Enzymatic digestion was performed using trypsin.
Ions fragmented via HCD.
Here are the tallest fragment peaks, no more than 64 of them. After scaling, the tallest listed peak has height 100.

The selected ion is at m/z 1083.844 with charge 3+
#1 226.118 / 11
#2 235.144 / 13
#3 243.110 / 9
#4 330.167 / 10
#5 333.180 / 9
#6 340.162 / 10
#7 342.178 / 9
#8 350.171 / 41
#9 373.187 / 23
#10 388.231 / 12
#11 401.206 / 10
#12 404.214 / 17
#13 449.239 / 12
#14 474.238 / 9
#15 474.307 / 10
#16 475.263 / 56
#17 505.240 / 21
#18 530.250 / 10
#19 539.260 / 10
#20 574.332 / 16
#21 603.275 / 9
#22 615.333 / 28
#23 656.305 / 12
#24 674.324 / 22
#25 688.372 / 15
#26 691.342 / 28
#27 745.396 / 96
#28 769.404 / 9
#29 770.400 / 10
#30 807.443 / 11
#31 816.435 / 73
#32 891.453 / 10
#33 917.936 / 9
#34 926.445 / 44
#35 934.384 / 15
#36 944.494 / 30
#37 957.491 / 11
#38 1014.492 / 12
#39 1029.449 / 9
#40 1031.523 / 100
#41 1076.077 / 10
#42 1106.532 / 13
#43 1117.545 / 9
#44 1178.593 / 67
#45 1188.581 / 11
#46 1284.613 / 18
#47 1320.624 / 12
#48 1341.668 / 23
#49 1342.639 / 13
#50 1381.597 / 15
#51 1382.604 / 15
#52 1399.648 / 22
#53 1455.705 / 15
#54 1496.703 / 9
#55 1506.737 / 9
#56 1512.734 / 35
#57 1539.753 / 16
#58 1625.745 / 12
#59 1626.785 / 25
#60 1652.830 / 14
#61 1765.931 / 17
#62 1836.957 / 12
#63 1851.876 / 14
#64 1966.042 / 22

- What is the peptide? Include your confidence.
  - SVYVGNAPFQTTEDDLGNYFSQAGNVSNVR (near certain)

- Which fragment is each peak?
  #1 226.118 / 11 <?>
#2 235.144 / 13 <?>
#3 243.110 / 9 <int(GNA)>
#4 330.167 / 10 <?>
#5 333.180 / 9 <?>
#6 340.162 / 10 <int(GNAP)>
#7 342.178 / 9 <int(VGNA)>
#8 350.171 / 41 <b3>
#9 373.187 / 23 <int(PFQ)>
#10 388.231 / 12 <y3>
#11 401.206 / 10 <?>
#12 404.214 / 17 <?>
#13 449.239 / 12 <b4>
#14 474.238 / 9 <int(PFQT)>
#15 474.307 / 10 <?>
#16 475.263 / 56 <y4>
#17 505.240 / 21 <?>
#18 530.250 / 10 <?>
#19 539.260 / 10 <?>
#20 574.332 / 16 <y5>
#21 603.275 / 9 <b6-NH3>
#22 615.333 / 28 <?>
#23 656.305 / 12 <?>
#24 674.324 / 22 <?>
#25 688.372 / 15 <y6>
#26 691.342 / 28 <b7>
#27 745.396 / 96 <y7>
#28 769.404 / 9 <?>
#29 770.400 / 10 <?>
#30 807.443 / 11 <?>
#31 816.435 / 73 <y8>
#32 891.453 / 10 <?>
#33 917.936 / 9 <?>
#34 926.445 / 44 <?>
#35 934.384 / 15 <?>
#36 944.494 / 30 <y9>
#37 957.491 / 11 <?>
#38 1014.492 / 12 <y10-NH3>
#39 1029.449 / 9 <?>
#40 1031.523 / 100 <y10>
#41 1076.077 / 10 <?>
#42 1106.532 / 13 <?>
#43 1117.545 / 9 <?>
#44 1178.593 / 67 <y11>
#45 1188.581 / 11 <?>
#46 1284.613 / 18 <?>
#47 1320.624 / 12 <?>
#48 1341.668 / 23 <y12>
#49 1342.639 / 13 <?>
#50 1381.597 / 15 <?>
#51 1382.604 / 15 <?>
#52 1399.648 / 22 <?>
#53 1455.705 / 15 <y13>
#54 1496.703 / 9 <?>
#55 1506.737 / 9 <?>
#56 1512.734 / 35 <y14>
#57 1539.753 / 16 <?>
#58 1625.745 / 12 <?>
#59 1626.785 / 25 <?>
#60 1652.830 / 14 <?>
#61 1765.931 / 17 <?>
#62 1836.957 / 12 <?>
#63 1851.876 / 14 <?>
#64 1966.042 / 22 <?>

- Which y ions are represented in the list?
  y3, y4, y5, y6, y7, y8, y9, y10, y11, y12, y13 and y14.